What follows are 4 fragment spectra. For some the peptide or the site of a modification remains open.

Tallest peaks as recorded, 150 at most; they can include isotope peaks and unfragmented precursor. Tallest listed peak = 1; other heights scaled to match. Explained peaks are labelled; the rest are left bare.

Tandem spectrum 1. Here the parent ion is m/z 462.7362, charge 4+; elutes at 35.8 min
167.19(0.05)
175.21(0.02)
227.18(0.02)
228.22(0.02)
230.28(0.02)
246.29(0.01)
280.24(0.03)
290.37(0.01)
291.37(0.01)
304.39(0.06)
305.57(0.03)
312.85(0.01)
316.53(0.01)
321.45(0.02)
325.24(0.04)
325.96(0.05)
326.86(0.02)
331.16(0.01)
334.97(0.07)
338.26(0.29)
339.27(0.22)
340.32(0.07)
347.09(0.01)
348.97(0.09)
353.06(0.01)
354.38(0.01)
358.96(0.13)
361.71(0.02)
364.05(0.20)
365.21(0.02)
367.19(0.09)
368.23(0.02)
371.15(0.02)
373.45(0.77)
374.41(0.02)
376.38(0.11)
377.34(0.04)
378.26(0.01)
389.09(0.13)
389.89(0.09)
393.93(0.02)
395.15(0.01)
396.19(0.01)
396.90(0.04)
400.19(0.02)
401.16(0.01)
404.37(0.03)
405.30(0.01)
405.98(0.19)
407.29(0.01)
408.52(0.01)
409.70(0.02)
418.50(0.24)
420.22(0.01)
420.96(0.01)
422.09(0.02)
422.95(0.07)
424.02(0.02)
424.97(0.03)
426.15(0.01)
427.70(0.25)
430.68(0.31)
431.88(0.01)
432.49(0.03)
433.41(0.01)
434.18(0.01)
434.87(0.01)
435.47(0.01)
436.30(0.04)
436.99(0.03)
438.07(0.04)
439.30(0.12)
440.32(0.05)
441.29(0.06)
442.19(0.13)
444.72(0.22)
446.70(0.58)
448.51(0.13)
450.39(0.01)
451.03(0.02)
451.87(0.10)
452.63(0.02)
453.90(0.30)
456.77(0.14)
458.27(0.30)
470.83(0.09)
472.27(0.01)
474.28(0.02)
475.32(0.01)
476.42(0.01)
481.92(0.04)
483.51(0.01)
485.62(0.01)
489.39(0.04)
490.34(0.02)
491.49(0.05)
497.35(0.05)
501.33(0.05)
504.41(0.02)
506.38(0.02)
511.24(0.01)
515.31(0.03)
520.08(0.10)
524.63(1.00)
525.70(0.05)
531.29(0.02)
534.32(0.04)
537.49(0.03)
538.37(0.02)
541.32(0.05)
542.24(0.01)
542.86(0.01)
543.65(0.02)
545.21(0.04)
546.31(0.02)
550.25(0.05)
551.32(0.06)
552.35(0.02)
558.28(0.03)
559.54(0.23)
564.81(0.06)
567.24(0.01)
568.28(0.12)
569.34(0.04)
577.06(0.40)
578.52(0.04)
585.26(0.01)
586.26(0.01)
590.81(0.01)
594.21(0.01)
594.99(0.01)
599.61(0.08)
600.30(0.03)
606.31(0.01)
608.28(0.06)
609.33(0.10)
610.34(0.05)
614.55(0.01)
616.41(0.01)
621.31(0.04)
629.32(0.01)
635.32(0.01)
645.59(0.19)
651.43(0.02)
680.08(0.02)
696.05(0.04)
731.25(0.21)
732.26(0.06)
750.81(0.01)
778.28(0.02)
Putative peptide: none found

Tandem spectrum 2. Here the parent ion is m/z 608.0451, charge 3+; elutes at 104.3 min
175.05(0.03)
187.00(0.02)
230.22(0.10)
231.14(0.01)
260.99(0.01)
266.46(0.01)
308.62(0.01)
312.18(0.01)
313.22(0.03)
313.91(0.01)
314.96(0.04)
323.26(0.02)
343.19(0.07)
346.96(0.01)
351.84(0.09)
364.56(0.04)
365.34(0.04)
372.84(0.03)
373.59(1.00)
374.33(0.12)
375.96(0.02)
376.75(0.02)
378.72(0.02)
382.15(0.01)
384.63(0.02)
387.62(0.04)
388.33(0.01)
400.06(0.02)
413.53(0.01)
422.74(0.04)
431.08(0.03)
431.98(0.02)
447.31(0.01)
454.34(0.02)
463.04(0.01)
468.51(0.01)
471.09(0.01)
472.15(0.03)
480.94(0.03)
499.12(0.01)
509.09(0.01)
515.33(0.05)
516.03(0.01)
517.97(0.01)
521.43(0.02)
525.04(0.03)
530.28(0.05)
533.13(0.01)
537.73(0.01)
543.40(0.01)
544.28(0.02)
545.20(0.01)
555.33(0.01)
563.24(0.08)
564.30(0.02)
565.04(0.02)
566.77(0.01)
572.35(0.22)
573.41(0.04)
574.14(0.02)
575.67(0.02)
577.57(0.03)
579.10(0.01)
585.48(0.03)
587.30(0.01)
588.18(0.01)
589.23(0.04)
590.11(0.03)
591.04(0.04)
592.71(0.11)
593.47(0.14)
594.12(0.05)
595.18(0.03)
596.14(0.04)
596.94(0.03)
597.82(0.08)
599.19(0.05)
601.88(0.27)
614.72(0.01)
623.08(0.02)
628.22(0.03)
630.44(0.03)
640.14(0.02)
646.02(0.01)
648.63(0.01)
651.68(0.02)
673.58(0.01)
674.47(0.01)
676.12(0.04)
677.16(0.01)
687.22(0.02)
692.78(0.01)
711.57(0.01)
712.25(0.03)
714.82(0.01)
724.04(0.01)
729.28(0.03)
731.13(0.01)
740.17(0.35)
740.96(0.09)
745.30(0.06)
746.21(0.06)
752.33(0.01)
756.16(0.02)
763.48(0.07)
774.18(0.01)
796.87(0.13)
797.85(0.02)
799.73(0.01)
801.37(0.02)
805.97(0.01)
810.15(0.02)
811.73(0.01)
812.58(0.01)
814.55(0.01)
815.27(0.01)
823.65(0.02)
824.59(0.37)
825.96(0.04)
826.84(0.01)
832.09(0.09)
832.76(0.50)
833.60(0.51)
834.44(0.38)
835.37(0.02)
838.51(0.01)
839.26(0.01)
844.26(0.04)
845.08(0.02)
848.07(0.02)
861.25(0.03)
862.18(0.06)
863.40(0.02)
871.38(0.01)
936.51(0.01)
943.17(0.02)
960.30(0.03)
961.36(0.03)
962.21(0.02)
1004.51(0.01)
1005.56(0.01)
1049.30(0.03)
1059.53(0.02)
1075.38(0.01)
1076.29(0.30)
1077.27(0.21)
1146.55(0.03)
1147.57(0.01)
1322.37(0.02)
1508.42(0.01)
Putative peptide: no peptide assigned

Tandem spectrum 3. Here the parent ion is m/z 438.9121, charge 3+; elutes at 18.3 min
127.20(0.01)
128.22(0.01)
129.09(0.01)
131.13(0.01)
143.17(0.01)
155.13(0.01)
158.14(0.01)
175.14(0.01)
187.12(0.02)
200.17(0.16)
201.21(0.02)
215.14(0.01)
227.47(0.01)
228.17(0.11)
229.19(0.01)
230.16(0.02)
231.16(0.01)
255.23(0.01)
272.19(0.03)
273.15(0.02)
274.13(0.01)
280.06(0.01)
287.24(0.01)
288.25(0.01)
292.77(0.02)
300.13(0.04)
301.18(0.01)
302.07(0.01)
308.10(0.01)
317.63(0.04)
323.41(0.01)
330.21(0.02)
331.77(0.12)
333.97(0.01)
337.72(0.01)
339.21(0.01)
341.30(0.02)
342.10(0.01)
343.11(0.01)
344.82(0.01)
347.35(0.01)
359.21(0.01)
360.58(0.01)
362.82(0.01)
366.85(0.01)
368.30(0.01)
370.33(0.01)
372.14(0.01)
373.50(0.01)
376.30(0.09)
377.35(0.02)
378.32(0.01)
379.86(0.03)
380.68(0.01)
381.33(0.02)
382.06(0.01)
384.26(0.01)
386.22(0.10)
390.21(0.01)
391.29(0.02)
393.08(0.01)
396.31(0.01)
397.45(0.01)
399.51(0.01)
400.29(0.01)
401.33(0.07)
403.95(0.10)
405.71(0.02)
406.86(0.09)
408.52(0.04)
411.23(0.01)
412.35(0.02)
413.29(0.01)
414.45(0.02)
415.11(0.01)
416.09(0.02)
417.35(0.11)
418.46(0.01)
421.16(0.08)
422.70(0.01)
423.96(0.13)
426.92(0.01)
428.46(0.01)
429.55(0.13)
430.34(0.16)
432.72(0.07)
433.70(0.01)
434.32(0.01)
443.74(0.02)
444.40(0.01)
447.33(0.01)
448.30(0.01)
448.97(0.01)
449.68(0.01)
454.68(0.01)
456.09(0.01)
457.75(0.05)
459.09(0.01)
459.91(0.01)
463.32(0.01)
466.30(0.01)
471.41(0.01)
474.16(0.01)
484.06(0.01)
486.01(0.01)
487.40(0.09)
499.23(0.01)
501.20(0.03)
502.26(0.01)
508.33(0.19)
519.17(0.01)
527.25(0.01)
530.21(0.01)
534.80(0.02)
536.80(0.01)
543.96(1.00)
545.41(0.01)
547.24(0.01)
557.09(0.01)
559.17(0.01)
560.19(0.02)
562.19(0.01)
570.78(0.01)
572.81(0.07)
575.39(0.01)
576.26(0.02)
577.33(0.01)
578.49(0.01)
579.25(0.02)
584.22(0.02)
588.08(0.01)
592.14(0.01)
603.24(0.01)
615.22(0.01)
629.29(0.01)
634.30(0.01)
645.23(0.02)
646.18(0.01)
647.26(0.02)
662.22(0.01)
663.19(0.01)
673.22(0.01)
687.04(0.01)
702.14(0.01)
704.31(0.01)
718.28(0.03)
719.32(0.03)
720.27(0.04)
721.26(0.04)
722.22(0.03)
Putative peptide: unidentified

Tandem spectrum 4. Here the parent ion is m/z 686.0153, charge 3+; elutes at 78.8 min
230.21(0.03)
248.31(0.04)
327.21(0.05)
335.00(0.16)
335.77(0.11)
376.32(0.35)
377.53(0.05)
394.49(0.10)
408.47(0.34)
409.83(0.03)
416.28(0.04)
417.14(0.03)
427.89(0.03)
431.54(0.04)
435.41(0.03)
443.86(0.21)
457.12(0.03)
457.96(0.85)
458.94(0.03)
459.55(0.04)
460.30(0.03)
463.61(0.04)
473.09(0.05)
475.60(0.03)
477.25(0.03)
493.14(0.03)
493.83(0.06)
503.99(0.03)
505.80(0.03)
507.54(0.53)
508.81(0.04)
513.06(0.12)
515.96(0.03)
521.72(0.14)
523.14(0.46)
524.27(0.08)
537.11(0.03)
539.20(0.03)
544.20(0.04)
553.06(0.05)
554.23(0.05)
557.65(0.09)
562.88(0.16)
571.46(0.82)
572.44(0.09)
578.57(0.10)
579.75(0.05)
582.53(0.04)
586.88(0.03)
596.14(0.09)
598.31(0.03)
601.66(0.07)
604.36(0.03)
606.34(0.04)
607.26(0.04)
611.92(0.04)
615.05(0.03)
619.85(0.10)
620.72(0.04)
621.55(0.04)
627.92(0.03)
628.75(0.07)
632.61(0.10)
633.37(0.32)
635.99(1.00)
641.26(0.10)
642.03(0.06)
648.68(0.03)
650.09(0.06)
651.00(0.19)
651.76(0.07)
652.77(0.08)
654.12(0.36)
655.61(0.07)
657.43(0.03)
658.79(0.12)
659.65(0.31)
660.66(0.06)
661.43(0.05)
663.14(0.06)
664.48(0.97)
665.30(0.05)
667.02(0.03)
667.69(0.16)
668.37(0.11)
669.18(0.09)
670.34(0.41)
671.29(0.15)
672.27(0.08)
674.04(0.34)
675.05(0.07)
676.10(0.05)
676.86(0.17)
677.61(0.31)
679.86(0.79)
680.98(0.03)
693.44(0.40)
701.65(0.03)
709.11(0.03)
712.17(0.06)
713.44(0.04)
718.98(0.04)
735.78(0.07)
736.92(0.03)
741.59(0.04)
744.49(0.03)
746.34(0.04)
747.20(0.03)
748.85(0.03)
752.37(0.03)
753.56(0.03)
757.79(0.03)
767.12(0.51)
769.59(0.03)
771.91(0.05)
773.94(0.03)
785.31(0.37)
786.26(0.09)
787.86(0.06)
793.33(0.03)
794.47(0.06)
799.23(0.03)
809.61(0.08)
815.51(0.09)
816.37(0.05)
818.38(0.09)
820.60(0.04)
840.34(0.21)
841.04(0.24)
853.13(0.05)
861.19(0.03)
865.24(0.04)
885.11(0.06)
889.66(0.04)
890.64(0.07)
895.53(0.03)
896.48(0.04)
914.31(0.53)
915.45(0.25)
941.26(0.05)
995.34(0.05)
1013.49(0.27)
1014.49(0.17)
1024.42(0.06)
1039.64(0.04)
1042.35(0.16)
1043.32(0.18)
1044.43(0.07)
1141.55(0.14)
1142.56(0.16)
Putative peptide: unassigned

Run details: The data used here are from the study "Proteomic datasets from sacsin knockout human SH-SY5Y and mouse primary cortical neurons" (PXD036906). The biological source of the sample is Mus musculus. Proteins were digested with trypsin. Dissociation method: CID. Fragment masses are of low resolution, good to about 0.5 m/z.